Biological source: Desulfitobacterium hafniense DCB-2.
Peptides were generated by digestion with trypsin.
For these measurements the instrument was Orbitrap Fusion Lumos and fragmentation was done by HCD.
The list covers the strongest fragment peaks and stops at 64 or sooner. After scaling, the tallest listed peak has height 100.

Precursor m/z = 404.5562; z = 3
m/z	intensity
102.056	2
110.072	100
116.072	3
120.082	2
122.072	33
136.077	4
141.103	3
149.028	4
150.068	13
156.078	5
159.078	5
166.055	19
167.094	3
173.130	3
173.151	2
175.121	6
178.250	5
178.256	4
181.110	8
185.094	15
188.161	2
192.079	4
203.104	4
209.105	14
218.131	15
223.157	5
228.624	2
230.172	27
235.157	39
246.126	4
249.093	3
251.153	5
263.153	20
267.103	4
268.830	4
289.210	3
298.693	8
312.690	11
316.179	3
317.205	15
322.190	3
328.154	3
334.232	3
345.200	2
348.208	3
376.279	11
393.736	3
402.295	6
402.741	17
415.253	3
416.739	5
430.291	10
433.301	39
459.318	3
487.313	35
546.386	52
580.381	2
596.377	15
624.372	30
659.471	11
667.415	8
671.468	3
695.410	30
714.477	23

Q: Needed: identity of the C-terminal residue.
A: M = methionine.

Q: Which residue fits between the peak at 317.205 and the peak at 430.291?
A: Observed 113.086, residue mass 113.084, matched to leucine or isoleucine (L/I).

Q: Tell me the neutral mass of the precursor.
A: The neutral mass is 1210.647 Da, from (m/z − 1.00728) × 3.

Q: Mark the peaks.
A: y1 = 166.055, y2 = 267.103, b1 = 317.205, b2 = 430.291, b3 = 487.313, b4 = 624.372, b4²⁺ = 312.690, b5 = 695.410, b5²⁺ = 348.208, b6²⁺ = 416.739, y1-CH4SO = 102.056, y2-CH4SO = 203.104, y2-H2O = 249.093, a1 = 289.210, a2 = 402.295, a3 = 459.318, a4 = 596.377, a5 = 667.415, int(AHL) = 322.190, imm(H) = 110.072, cleaved tag = 230.172

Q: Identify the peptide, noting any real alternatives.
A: [TMT6plex]-SIGHAHLTM[Oxidation]
Confidence in the match: very strong
Close rivals: none